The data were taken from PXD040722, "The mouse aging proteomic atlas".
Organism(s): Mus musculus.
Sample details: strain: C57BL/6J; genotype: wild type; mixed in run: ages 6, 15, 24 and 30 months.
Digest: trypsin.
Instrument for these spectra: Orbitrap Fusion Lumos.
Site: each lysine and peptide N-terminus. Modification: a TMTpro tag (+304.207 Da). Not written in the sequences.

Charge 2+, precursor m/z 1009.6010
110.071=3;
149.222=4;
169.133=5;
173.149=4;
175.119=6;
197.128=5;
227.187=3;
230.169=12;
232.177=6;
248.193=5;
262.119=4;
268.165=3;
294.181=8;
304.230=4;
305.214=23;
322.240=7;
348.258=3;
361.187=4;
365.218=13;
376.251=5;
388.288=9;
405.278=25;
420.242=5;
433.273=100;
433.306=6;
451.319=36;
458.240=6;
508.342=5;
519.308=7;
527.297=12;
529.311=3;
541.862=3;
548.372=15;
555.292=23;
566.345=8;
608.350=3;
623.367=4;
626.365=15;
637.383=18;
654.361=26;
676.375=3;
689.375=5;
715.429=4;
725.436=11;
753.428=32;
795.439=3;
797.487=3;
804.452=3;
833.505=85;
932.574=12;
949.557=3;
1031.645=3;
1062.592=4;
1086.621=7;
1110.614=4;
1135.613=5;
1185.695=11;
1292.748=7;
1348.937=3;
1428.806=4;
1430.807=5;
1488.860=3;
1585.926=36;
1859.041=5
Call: QPPVAW[Trp->Kynurenin]VVPVADK (90%)
Calculated monoisotopic mass: 2017.1857 Da | Explained intensity: 67% | Bond coverage: 10 of 12 | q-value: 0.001 | Protein match: Epidermal growth factor receptor substrate 15-like 1 (Eps15l1, Q60902) | Residues: 262-274 | Taxon: Mus musculus | Measured neutral mass: 2017.187 Da | Order taken from the database: P3-V4, P9-V10
Marked peaks: internal PV-CO = 169.13; internal PV = 197.13; internal AW[Trp->Kynurenin] = 262.12; internal PVA = 268.17; internal PPV = 294.18; cleaved tag = 305.21; internal VAW[Trp->Kynurenin] = 361.19; internal PPVA = 365.22; a_1 = 405.28; b_1 = 433.27; y_1-H2O = 433.31; y_1 = 451.32; internal PVAW[Trp->Kynurenin] = 458.24; internal PPVAW[Trp->Kynurenin] = 555.29; y_2 = 566.35; y_3 = 637.38; internal PPVAW[Trp->Kynurenin]V = 654.36; b_5 = 797.49; y_5 = 833.51; y_6 = 932.57; y_7 = 1031.65; b_7 = 1086.62; b_8 = 1185.70; y_9 = 1292.75; y_11 = 1488.86; y_12 = 1585.93